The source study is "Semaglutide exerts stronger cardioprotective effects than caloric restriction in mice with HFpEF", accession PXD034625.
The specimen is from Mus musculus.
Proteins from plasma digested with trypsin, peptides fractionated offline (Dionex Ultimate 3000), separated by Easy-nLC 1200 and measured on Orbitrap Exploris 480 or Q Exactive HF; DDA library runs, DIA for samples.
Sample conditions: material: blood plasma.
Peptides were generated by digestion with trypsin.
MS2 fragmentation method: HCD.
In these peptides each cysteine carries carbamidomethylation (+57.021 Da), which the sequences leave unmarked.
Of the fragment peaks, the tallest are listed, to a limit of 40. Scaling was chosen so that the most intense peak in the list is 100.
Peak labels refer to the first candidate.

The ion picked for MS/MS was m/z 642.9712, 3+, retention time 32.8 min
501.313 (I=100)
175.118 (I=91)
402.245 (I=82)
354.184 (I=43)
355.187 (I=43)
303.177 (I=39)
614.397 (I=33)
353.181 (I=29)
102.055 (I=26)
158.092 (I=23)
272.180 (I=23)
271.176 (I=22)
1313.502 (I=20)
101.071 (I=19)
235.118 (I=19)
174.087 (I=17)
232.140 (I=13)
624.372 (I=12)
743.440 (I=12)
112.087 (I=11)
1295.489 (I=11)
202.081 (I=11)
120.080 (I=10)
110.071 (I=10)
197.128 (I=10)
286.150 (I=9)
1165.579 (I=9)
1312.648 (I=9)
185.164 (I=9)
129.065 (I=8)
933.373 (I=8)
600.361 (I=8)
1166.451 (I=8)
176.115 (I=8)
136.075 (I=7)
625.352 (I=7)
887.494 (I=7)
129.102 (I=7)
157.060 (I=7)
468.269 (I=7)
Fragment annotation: y1 +R (175.118), y2 +G (232.140), y3 +A (303.177), y4 +V (402.245), y5 +V (501.313), y6 +I (614.397), y7 +E (743.440), y9 +GS (887.494), y11 +YD (1165.579), y12 +F (1312.648), b2 +NS (202.081), b11 (1313.502), y1-NH3 (158.092), y3-NH3 (286.150), b10-H2O (1166.451), b11-H2O (1295.489), a2 (174.087), internal AG-CO (101.071), internal AG (129.065), imm E (102.055), imm H (110.071), imm R-NH3 (112.087), imm F (120.080), imm Y (136.075)
Assignment: NSYP[Oxidation]HFYDGSEIVVAGR (about even); alternatively NSYPH[Oxidation]FYDGSEIVVAGR (less likely)